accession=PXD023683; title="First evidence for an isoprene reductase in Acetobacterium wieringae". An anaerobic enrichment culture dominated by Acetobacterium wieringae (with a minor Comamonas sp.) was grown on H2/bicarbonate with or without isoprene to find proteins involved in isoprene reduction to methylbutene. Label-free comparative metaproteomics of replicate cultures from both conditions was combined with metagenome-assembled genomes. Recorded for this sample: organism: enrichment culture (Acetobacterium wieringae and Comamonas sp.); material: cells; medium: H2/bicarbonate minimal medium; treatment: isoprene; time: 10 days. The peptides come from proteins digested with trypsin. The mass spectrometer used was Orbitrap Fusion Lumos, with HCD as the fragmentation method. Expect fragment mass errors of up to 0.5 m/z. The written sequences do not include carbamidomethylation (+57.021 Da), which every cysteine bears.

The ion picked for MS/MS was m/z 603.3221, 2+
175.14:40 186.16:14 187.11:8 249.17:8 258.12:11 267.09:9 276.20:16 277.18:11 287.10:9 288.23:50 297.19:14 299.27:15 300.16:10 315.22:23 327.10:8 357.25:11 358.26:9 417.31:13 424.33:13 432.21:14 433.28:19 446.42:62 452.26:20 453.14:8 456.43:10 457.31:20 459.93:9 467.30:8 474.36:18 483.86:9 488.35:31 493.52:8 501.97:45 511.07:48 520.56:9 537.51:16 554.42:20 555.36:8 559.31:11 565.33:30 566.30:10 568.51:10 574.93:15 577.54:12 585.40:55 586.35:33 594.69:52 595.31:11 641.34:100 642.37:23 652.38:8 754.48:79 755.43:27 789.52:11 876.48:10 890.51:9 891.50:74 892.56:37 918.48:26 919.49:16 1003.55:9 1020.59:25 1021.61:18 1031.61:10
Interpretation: GKEHLSHEIR
How sure: 99%
Modifications: none
Formula: C51H84N18O16
Theoretical neutral mass: 1204.6313 Da
Precursor mass error: -1.3 ppm
Share of listed intensity explained: 66%
Bond coverage: 9 of 9
Residues the ladder does not order: none
Fragment assignments: 175.14 y1; 186.16 b2; 288.23 y2; 297.19 b3-18; 315.22 b3; 417.31 y3; 424.33 a4; 446.42 y7^2; 452.26 b4; 453.14 b4 13C; 459.93 b8^2; 511.07 y8^2; 554.42 y4; 555.36 y4 13C; 565.33 b5; 566.30 b5 13C; 574.93 y9^2; 594.69 p-18^2; 641.34 y5; 642.37 y5 13C; 652.38 b6; 754.48 y6; 755.43 y6 13C; 789.52 b7; 890.51 a8; 891.50 y7; 892.56 y7 13C; 918.48 b8; 919.49 b8 13C; 1003.55 y8-17 or a9; 1020.59 y8; 1021.61 y8 13C; 1031.61 b9